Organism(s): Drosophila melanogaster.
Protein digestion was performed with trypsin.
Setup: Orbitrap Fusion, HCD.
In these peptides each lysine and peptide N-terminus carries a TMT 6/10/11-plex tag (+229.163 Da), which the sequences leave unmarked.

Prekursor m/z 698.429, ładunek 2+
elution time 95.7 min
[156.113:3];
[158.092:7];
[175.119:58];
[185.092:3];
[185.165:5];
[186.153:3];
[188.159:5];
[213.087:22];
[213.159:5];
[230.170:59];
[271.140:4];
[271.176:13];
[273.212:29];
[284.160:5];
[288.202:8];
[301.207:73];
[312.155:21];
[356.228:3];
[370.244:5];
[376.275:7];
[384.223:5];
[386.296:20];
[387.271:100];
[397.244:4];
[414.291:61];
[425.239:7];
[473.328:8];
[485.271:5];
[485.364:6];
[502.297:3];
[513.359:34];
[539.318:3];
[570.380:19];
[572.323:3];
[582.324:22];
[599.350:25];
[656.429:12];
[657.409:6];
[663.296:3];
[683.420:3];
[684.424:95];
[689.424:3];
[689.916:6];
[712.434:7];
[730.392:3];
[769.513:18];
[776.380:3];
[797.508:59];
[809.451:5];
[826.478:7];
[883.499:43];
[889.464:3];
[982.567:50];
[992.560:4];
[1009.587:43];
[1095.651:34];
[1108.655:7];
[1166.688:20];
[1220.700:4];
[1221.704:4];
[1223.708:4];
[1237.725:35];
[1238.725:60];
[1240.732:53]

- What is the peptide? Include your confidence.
  AIVGNIPDVLR
Conf.: 99%

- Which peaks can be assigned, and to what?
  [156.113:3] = ?;
[158.092:7] = y1-NH3+;
[175.119:58] = y1+;
[185.092:3] = PD-CO internal;
[185.165:5] = IV-CO internal;
[186.153:3] = ?;
[188.159:5] = ?;
[213.087:22] = PD internal;
[213.159:5] = IV internal;
[230.170:59] = cleaved tag;
[271.140:4] = VGN internal;
[271.176:13] = y2-NH3+;
[273.212:29] = a1+;
[284.160:5] = ?;
[288.202:8] = y2+;
[301.207:73] = b1+;
[312.155:21] = PDV internal;
[356.228:3] = ?;
[370.244:5] = y3-NH3+;
[376.275:7] = ?;
[384.223:5] = IVGN internal;
[386.296:20] = a2+;
[387.271:100] = y3+;
[397.244:4] = ?;
[414.291:61] = b2+;
[425.239:7] = IPDV internal;
[473.328:8] = ?;
[485.271:5] = y4-NH3+;
[485.364:6] = a3+;
[502.297:3] = y4+;
[513.359:34] = b3+;
[539.318:3] = y10-H2O++;
[570.380:19] = b4+;
[572.323:3] = ?;
[582.324:22] = y5-NH3+;
[599.350:25] = y5+;
[656.429:12] = a5+;
[657.409:6] = ?;
[663.296:3] = ?;
[683.420:3] = ?;
[684.424:95] = b5+;
[689.424:3] = parent-H2O++;
[689.916:6] = parent-NH3++;
[712.434:7] = y6+;
[730.392:3] = ?;
[769.513:18] = a6+;
[776.380:3] = ?;
[797.508:59] = b6+;
[809.451:5] = y7-NH3+;
[826.478:7] = y7+;
[883.499:43] = y8+;
[889.464:3] = ?;
[982.567:50] = y9+;
[992.560:4] = b8-NH3+;
[1009.587:43] = b8+;
[1095.651:34] = y10+;
[1108.655:7] = b9+;
[1166.688:20] = ?;
[1220.700:4] = ?;
[1221.704:4] = ?;
[1223.708:4] = ?;
[1237.725:35] = ?;
[1238.725:60] = ?;
[1240.732:53] = ?

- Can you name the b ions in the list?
  b1, b2, b3, b4, b5, b6, b8 and b9.

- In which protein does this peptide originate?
  C-terminal-binding protein (CtBP, O46036), residues 338 to 348; number of other genes with the same peptide: 1.

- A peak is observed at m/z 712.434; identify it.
  The annotation at m/z 712.434 is y6+, which stands for the last 6 residues (IPDVLR), charge 1+.